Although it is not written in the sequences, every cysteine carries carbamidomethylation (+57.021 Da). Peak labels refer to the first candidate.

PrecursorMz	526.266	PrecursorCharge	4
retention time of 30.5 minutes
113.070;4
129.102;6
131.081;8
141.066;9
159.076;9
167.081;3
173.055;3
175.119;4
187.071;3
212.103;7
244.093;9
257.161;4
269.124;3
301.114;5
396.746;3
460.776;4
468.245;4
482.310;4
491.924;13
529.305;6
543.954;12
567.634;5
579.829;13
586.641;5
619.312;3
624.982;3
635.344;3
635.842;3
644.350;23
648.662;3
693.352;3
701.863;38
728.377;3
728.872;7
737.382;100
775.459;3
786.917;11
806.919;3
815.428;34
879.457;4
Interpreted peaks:
mz,ion
175.12,y(1) +R
482.31,y(4) +PPL
396.75,y(7)^2+ +GPR
460.78,y(8)^2+ +Q
529.31,y(9)^2+ +H
579.83,y(10)^2+ +T
644.35,y(11)^2+ +E
701.86,y(12)^2+ +D
468.25,y(12)^3+
737.38,y(13)^2+ +A
491.92,y(13)^3+
786.92,y(14)^2+ +V
815.43,y(15)^2+ +G
543.95,y(15)^3+
567.63,y(16)^3+ +A
879.46,y(17)^2+ +G
586.64,y(17)^3+
624.98,y(18)^3+ +D
648.66,y(19)^3+ +A
159.08,b(2) +GT
775.46,y(7)-NH3
635.34,y(11)-H2O^2+
635.84,y(11)-NH3^2+
693.35,y(12)-NH3^2+
728.38,y(13)-H2O^2+
728.87,y(13)-NH3^2+
806.92,y(15)-NH3^2+
141.07,b(2)-H2O
212.10,b(3)-H2O
131.08,a(2)
173.06,internal DG
187.07,internal AD
244.09,internal ADG
301.11,internal DGAG
Peptide candidates:
- GTADGAGVADETHQGPRPPLR, 0.99
Molecular formula: C87H140N30O31
Theoretical neutral mass: 2101.0301 Da
Share of listed intensity explained: 94%
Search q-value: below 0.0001
Order not fixed by the main ion series: G1-T2, G15-R17, P18-L20

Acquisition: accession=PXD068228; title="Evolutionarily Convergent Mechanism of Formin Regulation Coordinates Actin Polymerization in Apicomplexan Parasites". The origin of the sample is Toxoplasma gondii ME49. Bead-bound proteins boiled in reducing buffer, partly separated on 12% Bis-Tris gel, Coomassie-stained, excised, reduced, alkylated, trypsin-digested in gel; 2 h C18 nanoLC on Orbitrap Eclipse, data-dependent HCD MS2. Sample details: strain: ME49; extract: in-gel tryptic digest. The peptides result from digestion with trypsin. Acquisition was done on Orbitrap Eclipse.